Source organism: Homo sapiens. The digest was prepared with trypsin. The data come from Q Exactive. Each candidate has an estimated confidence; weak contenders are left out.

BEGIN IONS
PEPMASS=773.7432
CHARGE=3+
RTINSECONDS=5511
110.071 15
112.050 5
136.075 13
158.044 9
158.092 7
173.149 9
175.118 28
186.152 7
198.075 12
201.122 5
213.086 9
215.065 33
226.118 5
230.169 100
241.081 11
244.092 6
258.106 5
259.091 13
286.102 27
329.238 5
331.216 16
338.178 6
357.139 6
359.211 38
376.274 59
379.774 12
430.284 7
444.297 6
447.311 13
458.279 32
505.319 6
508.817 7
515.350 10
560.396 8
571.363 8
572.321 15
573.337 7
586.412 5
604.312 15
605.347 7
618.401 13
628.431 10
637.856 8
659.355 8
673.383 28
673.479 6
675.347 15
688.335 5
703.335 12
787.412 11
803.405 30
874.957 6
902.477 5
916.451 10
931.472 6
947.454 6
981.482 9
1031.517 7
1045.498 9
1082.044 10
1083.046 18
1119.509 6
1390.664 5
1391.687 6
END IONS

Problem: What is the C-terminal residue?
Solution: Lysine, K.

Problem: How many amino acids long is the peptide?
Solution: Number of residues: 15.

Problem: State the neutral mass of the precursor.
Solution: Neutral mass = 3 × (m/z − 1.00728) = 2318.208 Da.

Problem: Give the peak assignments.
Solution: 376.274 is y1, 379.774 is y4^2, 444.297 is y5^2, 508.817 is y6^2, 573.337 is y7^2, 637.856 is y8^2, 931.472 is y13^2, 359.211 is b1, 458.279 is b2, 572.321 is b3, 659.355 is b4, 787.412 is b5, 916.451 is b6, 1045.498 is b7, 515.350 is y2-17, 628.431 is y3-17, 331.216 is a1, 430.284 is a2, 230.169 is cleaved tag

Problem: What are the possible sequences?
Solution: [+229.1629]-EVNSQEEEEEELLRK[+229.1629]
Reliability: 0.99
Could also be: n/a

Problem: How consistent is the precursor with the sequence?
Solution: Theory gives m/z 773.7409; the error is then +3.0 ppm.

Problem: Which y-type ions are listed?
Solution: y1, y4, y5, y6, y7, y8 and y13.